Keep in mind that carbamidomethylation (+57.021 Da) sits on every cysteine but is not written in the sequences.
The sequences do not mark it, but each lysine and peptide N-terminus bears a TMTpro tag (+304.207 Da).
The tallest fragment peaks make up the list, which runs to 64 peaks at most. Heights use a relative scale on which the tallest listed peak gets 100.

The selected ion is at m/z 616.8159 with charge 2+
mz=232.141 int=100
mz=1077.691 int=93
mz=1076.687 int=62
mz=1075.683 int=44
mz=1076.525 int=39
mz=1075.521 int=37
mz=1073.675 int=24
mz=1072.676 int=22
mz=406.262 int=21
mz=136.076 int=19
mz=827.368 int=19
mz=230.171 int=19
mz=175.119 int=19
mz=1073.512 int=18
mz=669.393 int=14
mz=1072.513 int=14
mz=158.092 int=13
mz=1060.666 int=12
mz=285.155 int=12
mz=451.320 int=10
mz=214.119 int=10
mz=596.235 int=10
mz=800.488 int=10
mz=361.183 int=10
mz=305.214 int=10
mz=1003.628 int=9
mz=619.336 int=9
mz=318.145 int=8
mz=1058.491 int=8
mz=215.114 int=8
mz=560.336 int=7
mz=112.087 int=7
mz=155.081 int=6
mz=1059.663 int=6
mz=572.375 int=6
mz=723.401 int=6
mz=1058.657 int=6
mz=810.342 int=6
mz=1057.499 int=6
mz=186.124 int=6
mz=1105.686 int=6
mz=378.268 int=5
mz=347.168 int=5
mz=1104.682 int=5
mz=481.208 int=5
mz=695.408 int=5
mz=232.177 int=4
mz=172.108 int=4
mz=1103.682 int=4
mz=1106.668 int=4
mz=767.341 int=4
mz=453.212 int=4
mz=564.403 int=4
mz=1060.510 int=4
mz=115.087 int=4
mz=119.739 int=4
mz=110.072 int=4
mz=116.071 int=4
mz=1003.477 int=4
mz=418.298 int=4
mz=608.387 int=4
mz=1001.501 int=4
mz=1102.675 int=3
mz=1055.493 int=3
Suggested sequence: TPGYYDGR (99%)
PTMs: only the fixed ones
Calculated mass: 1231.6158 Da
Precursor error: +1.2 ppm
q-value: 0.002
Specificity: one end was not made by the enzyme
Peak annotations:
mz=232.141 int=100 [y2]
mz=1077.691 int=93 [?]
mz=1076.687 int=62 [?]
mz=1075.683 int=44 [?]
mz=1076.525 int=39 [?]
mz=1075.521 int=37 [?]
mz=1073.675 int=24 [?]
mz=1072.676 int=22 [?]
mz=406.262 int=21 [b1]
mz=136.076 int=19 [immonium Y]
mz=827.368 int=19 [y7]
mz=230.171 int=19 [?]
mz=175.119 int=19 [y1]
mz=1073.512 int=18 [?]
mz=669.393 int=14 [?]
mz=1072.513 int=14 [?]
mz=158.092 int=13 [y1-NH3]
mz=1060.666 int=12 [?]
mz=285.155 int=12 [?]
mz=451.320 int=10 [?]
mz=214.119 int=10 [?]
mz=596.235 int=10 [internal PGYYD]
mz=800.488 int=10 [?]
mz=361.183 int=10 [?]
mz=305.214 int=10 [tag ion]
mz=1003.628 int=9 [?]
mz=619.336 int=9 [?]
mz=318.145 int=8 [internal PGY]
mz=1058.491 int=8 [?]
mz=215.114 int=8 [y2-NH3]
mz=560.336 int=7 [b3]
mz=112.087 int=7 [immonium R-NH3]
mz=155.081 int=6 [?]
mz=1059.663 int=6 [?]
mz=572.375 int=6 [?]
mz=723.401 int=6 [b4]
mz=1058.657 int=6 [?]
mz=810.342 int=6 [y7-NH3]
mz=1057.499 int=6 [?]
mz=186.124 int=6 [?]
mz=1105.686 int=6 [?]
mz=378.268 int=5 [a1]
mz=347.168 int=5 [y3]
mz=1104.682 int=5 [?]
mz=481.208 int=5 [internal PGYY]
mz=695.408 int=5 [a4]
mz=232.177 int=4 [?]
mz=172.108 int=4 [?]
mz=1103.682 int=4 [?]
mz=1106.668 int=4 [?]
mz=767.341 int=4 [?]
mz=453.212 int=4 [?]
mz=564.403 int=4 [?]
mz=1060.510 int=4 [?]
mz=115.087 int=4 [?]
mz=119.739 int=4 [?]
mz=110.072 int=4 [?]
mz=116.071 int=4 [?]
mz=1003.477 int=4 [?]
mz=418.298 int=4 [?]
mz=608.387 int=4 [?]
mz=1001.501 int=4 [?]
mz=1102.675 int=3 [?]
mz=1055.493 int=3 [?]

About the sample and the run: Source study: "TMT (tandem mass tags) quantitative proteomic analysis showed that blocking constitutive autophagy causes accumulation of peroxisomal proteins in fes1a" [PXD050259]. This one is from Arabidopsis thaliana. The sample: material: seedlings; medium: MS solid medium. For digestion, trypsin was used. Recorded with HCD fragmentation (instrument: Q Exactive HF).